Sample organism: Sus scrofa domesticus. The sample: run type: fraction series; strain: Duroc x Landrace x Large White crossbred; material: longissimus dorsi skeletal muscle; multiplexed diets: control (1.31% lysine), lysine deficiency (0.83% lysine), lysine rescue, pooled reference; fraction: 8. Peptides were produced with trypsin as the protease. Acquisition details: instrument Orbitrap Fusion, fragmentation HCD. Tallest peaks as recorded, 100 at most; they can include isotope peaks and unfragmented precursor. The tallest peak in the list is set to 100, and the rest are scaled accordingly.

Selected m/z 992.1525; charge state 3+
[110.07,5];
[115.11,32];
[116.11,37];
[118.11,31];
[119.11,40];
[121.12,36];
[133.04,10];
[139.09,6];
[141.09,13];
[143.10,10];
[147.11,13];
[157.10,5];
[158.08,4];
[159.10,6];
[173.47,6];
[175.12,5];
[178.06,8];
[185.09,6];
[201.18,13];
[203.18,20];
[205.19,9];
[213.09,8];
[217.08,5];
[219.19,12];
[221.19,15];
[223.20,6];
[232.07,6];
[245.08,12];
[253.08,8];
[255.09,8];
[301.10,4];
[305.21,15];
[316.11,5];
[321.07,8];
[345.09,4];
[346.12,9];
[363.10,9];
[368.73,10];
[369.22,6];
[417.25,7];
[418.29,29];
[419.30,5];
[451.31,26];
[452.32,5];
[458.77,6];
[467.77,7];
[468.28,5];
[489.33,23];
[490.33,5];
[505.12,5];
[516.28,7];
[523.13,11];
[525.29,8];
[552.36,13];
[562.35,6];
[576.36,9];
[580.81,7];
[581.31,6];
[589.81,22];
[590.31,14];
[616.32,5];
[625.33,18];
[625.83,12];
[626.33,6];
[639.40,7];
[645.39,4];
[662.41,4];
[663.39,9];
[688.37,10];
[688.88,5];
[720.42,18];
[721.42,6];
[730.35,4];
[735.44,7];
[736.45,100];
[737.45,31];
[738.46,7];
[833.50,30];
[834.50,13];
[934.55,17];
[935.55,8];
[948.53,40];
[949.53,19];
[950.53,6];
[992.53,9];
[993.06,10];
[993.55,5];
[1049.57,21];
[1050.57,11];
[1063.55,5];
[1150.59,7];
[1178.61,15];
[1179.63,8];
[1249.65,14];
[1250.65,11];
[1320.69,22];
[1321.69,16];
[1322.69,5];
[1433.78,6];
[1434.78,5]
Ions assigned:
115.11 → reporter
116.11 → reporter
118.11 → reporter
119.11 → reporter
121.12 → reporter
133.04 → immonium C(cam)
157.10 → int(PS-CO)
185.09 → int(PS)
213.09 → int(DP)
217.08 → int(TD)
232.07 → int(AC[Carbamidomethyl])
245.08 → int(DE)
316.11 → int(DEA)
321.07 → int(C[Carbamidomethyl]C[Carbamidomethyl])
345.09 → int(C[Carbamidomethyl]SD-H2O)
346.12 → int(TDE)
363.10 → int(C[Carbamidomethyl]SD)
368.73 → y4^2+
418.29 → b1
419.30 → b1 13C
451.31 → y1
452.32 → y1 13C
489.33 → b2
490.33 → b2 13C
523.13 → int(C[Carbamidomethyl]C[Carbamidomethyl]SD)
552.36 → y2
576.36 → b3
639.40 → y3
645.39 → b4-H2O
663.39 → b4
720.42 → b5
721.42 → b5 13C
736.45 → y4
737.45 → y4 13C
738.46 → y4 13C2
833.50 → b6
834.50 → b6 13C
934.55 → b7
935.55 → b7 13C
948.53 → y6
949.53 → y6 13C
950.53 → y6 13C2
1049.57 → b8
1050.57 → b8 13C
1063.55 → y7
1150.59 → y8
1178.61 → b9
1179.63 → b9 13C
1249.65 → b10
1250.65 → b10 13C
1320.69 → b11
1321.69 → b11 13C
1322.69 → b11 13C2
1433.78 → b12
1434.78 → b12 13C
Best match: [iTRAQ8plex]-LASSGLTDEAALAC[Carbamidomethyl]C[Carbamidomethyl]SDPDPSTK[iTRAQ8plex]
Posterior probability: 99%
PTMs: an iTRAQ 8-plex tag on the N-terminus, carbamidomethylation on C14, carbamidomethylation on C15 and an iTRAQ 8-plex tag on K23; Elemental formula: C109[13C]14H204N32[15N]2O46S2; Calculated mass: 2973.4521 Da; Precursor mass error: -5.5 ppm; Share of listed intensity explained: 69%; Bond coverage: 19 of 22; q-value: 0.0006; Observed mass: 2973.436 Da; Termini: one end was not made by the enzyme; Residues whose order the peaks leave open: A13-C15, P18-D19